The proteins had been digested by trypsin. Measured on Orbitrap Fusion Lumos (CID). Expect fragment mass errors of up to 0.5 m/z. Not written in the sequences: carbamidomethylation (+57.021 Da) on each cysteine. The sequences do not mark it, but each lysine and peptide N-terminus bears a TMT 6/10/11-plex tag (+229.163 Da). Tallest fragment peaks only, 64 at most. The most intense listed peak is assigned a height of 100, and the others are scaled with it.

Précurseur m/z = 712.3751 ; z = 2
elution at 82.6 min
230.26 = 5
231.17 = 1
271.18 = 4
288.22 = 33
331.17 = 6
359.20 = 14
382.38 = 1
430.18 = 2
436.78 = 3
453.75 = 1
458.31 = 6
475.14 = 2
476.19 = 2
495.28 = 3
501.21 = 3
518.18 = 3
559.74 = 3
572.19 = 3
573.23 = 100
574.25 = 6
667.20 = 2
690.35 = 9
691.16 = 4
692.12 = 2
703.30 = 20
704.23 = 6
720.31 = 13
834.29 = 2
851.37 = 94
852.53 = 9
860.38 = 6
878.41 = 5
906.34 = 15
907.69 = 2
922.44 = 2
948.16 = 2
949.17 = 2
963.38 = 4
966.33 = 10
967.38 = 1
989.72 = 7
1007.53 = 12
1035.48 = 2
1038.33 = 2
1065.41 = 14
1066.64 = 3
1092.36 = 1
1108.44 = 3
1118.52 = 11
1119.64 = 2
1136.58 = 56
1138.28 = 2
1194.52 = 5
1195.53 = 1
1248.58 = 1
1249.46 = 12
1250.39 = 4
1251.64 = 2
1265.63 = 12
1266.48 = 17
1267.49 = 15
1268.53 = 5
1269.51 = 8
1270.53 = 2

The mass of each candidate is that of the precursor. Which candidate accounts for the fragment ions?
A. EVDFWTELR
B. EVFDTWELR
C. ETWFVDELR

A fits best. Match counts for b and y ions: 14 for A, 10 for B and 6 for C.

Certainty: 99%
Ions assigned: 271.18: y2-NH3; 288.22: y2; 331.17: a1; 359.20: b1; 430.18: a2; 458.31: b2; 501.21: y4-NH3; 518.18: y4; 573.23: b3; 574.25: b3 M+1; 703.30: precursor-H2O++; 720.31: b4; 851.37: y6; 852.53: y6 M+1; 878.41: a5; 906.34: b5; 966.33: y7; 967.38: y7 M+1; 1007.53: b6; 1065.41: y8; 1108.44: a7; 1118.52: b7-H2O; 1119.64: b7-H2O M+1; 1136.58: b7; 1249.46: b8; 1250.39: b8 M+1